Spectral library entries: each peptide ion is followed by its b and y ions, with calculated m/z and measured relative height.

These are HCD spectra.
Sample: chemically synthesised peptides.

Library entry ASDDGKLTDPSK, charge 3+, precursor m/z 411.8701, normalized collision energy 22
(147.113,3) "y1"
(159.076,20) "b2"
(234.145,2) "y2"
(274.103,1) "b3"
(331.198,43) "y3"
(389.130,2) "b4"
(423.240,13) "y8^2"
(446.225,3) "y4"
(452.206,3) "b9^2"
(480.753,15) "y9^2"
(538.267,83) "y10^2"
(547.272,6) "y5"
(574.247,1) "b6"
(581.783,100) "y11^2"
(660.356,6) "y6"

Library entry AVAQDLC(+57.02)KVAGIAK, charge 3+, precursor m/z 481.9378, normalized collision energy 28
(147.113,3) "y1"
(171.113,12) "b2"
(218.150,5) "y2"
(242.150,1) "b3"
(388.255,2) "y4"
(423.747,1) "y8^2"
(459.293,3) "y5"
(480.289,2) "y9^2"
(537.802,8) "y10^2"
(558.361,3) "y6"
(601.832,8) "y11^2"
(637.350,100) "y12^2"
(686.456,2) "y7"
(686.884,6) "y13^2"
(846.487,4) "y8"
(959.571,2) "y9"
(1056.551,2) "b10"
(1074.598,5) "y10"

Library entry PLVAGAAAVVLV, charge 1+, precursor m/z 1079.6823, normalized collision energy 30
(211.144,19) "b2"
(310.213,28) "b3"
(381.250,23) "b4"
(438.271,19) "b5"
(509.308,41) "b6"
(580.345,60) "b7"
(651.382,100) "b8"
(750.451,60) "b9"
(849.519,10) "b10"

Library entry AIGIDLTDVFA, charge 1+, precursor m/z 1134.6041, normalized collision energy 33
(185.128,22) "b2"
(237.123,8) "y2"
(242.150,50) "b3"
(355.234,17) "b4"
(470.261,100) "b5"
(583.345,19) "b6"
(684.393,11) "b7"
(799.420,55) "b8"
(898.488,13) "b9"
(1045.556,3) "b10"

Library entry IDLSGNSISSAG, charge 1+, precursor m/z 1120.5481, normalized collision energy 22
(521.257,7) "y6"
(600.299,22) "b6"
(635.299,9) "y7"
(687.331,45) "b7"
(692.321,27) "y8"
(779.353,24) "y9"
(800.415,100) "b8"
(887.447,39) "b9"
(892.437,21) "y10"
(974.479,30) "b10"
(1045.516,97) "b11"

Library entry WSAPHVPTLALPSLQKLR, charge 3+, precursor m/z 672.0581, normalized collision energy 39
(175.119,37) "y1"
(274.119,6) "b2"
(288.203,8) "y2"
(372.740,6) "y6^2"
(416.298,4) "y3"
(421.266,23) "y7^2"
(544.357,11) "y4"
(579.267,7) "b5"
(657.441,11) "y5"
(678.336,18) "b6"
(744.473,22) "y6"
(841.525,100) "y7"
(876.436,5) "b8"
(954.609,9) "y8"
(989.520,5) "b9"
(1025.647,6) "y9"
(1060.557,11) "b10"
(1336.831,9) "y12"

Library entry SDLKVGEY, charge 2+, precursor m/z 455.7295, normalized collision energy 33
(182.081,100) "y1"
(203.066,56) "b2"
(311.124,6) "y2"
(316.150,6) "b3"
(368.145,8) "y3"
(444.245,4) "b4"
(467.214,20) "y4"
(543.314,13) "b5"
(595.309,75) "y5"
(600.335,13) "b6"
(708.393,67) "y6"
(729.378,11) "b7"
(823.420,13) "y7"

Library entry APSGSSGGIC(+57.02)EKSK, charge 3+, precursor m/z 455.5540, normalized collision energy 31
(147.113,5) "y1"
(169.097,26) "b2"
(234.145,17) "y2"
(326.160,15) "y5^2"
(362.240,9) "y3"
(382.702,8) "y6^2"
(411.213,10) "y7^2"
(439.724,9) "y8^2"
(483.240,14) "y9^2"
(491.282,12) "y4"
(526.756,17) "y10^2"
(555.266,27) "y11^2"
(598.782,100) "y12^2"
(601.258,6) "b8"
(647.309,24) "y13^2"
(651.313,58) "y5"
(821.419,9) "y7"
(878.440,18) "y8"
(965.472,13) "y9"

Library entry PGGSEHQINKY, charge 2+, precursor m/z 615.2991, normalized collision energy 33
(155.081,28) "b2"
(182.081,17) "y1"
(212.103,16) "b3"
(299.135,18) "b4"
(310.176,63) "y2"
(347.151,43) "b7^2"
(424.219,34) "y3"
(428.178,14) "b5"
(460.715,42) "b9^2"
(524.762,73) "b10^2"
(565.237,73) "b6"
(566.773,45) "y10^2"
(693.295,100) "b7"
(802.421,24) "y6"
(806.379,82) "b8"
(920.422,80) "b9"
(1075.517,24) "y9"
(1132.538,41) "y10"

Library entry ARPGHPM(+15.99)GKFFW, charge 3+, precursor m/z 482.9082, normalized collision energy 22
(205.097,14) "y1"
(228.146,2) "b2"
(260.143,5) "b5^2"
(352.166,4) "y2"
(382.187,2) "b7^2"
(464.723,100) "y7^2"
(474.745,4) "b9^2"
(519.279,60) "b5"
(548.279,9) "b10^2"
(610.289,6) "y10^2"
(621.814,30) "b11^2"
(684.350,2) "y5"
(831.386,1) "y6"
(928.439,3) "y7"

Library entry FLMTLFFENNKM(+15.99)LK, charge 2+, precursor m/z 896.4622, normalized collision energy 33
(147.113,10) "y1"
(260.197,9) "y2"
(261.160,100) "b2"
(392.200,16) "b3"
(407.232,16) "y3"
(493.248,24) "b4"
(520.266,4) "y8^2"
(535.327,10) "y4"
(593.800,15) "y9^2"
(606.332,6) "b5"
(649.370,6) "y5"
(650.342,8) "y10^2"
(700.866,11) "y11^2"
(753.400,3) "b6"
(763.413,17) "y6"
(766.386,14) "y12^2"
(822.928,4) "y13^2"
(892.456,21) "y7"
(1039.524,44) "y8"
(1186.593,51) "y9"
(1299.677,16) "y10"
(1400.724,16) "y11"
(1531.765,9) "y12"

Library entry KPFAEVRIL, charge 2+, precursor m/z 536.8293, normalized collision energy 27
(226.155,24) "b2"
(245.186,1) "y2"
(373.223,6) "b3"
(401.287,3) "y3"
(414.740,7) "b7^2"
(424.255,2) "y7^2"
(444.261,4) "b4"
(471.282,9) "b8^2"
(472.782,100) "y8^2"
(500.355,17) "y4"
(573.303,7) "b5"
(629.398,11) "y5"
(672.372,1) "b6"
(700.435,28) "y6"
(847.504,44) "y7"
(944.556,76) "y8"

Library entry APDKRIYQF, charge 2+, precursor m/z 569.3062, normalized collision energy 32
(166.086,56) "y1"
(169.097,11) "b2"
(284.124,9) "b3"
(294.145,13) "y2"
(422.737,8) "b7^2"
(427.748,17) "y6^2"
(485.261,6) "y7^2"
(486.767,34) "b8^2"
(533.788,100) "y8^2"
(568.320,8) "b5"
(681.404,10) "b6"
(726.393,12) "y5"
(844.468,27) "b7"
(854.488,34) "y6"
(969.515,55) "y7"
(1066.568,11) "y8"

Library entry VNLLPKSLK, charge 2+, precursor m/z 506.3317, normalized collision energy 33
(147.113,13) "y1"
(214.119,69) "b2"
(260.197,3) "y2"
(286.692,2) "y5^2"
(327.203,33) "b3"
(343.234,2) "y6^2"
(347.229,14) "y3"
(399.776,2) "y7^2"
(440.287,2) "b4"
(456.797,13) "y8^2"
(475.324,4) "y4"
(572.377,100) "y5"
(685.461,36) "y6"
(752.466,2) "b7"
(798.545,30) "y7"
(865.551,1) "b8"
(912.588,17) "y8"